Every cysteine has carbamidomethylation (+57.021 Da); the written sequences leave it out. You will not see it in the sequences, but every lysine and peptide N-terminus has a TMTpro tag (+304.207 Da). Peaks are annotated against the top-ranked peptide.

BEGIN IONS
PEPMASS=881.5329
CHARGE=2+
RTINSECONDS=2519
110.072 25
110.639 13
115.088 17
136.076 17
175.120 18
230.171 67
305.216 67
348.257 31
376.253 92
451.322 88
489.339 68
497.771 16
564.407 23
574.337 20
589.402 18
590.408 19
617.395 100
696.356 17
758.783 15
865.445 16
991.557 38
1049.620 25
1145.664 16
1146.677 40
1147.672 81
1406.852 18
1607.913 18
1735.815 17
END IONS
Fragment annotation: cleaved tag at 305.216; a1 at 348.257; b1 at 376.253; y1 at 451.322; b2 at 489.339; y2 at 564.407; a3 at 589.402; b3 at 617.395; y7 at 1145.664
Top hit: ALQPPCNLLK
Confidence: 99%
PTMs: only the fixed ones
Theoretical neutral mass: 1761.0468 Da
Precursor error: +2.5 ppm
Explained intensity: 50%
Bond coverage: 5 of 9
Protein match: Long-chain-fatty-acid--CoA ligase 6 (Acsl6, Q91WC3)
Residues: 50-59
Species: Mus musculus
Precursor neutral mass: 1761.051 Da
Residues whose order the peaks leave open: P4-L8

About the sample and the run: Sample: Mus musculus. Sample details: material: medial prefrontal cortex. The digesting enzyme was trypsin. Source instrument: Orbitrap Fusion Lumos.